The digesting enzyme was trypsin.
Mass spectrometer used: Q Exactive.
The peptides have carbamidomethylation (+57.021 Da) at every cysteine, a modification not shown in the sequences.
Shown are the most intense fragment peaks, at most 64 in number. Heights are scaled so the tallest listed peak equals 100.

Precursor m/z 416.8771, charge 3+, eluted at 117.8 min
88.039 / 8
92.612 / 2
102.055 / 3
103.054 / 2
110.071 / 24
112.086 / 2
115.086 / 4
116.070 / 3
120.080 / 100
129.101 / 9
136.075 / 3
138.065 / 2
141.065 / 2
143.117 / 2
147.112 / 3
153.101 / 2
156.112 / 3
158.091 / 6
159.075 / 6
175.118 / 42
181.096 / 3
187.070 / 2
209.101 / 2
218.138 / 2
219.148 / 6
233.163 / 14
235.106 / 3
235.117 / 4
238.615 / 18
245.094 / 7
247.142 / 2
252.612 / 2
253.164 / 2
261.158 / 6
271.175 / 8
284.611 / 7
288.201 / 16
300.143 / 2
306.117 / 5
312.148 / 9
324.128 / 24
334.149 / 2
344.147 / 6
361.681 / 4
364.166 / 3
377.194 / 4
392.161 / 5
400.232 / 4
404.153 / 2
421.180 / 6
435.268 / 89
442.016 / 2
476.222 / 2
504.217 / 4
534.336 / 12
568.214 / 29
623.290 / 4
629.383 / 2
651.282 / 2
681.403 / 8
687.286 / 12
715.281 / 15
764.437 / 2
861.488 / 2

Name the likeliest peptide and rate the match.
DAHPM(+15.99)FVFLR
Certainty: high, 99%

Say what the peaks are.
120.08: F immonium, 435.27: y3, 175.12: y1, 568.21: b5, 324.13: b3, 110.07: H immonium, 288.20: y2, 715.28: b6, 233.16: FL-CO internal, 534.34: y4, 687.29: a6, 271.18: y2-NH3, 88.04: a1, 681.40: y5, 284.61: b5++, 245.09: PM(+15.99) internal, 158.09: y1-NH3, 219.15: FV-CO internal, 159.08: a2, 261.16: FL internal, 421.18: b4, 306.12: b3-H2O, 392.16: PM(+15.99)F internal, 504.22: b5-CH4SO, 235.12: HP internal, 218.14: y3++, 247.14: FV internal, 651.28: b6-CH4SO, 209.10: AH internal, 112.09: R-NH3 immonium, 764.44: y6-CH4SO, 861.49: y7-CH4SO, 187.07: b2

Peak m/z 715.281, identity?
mz=715.281; ion=b6; description=the first 6 residues (DAHPMF), charge 1+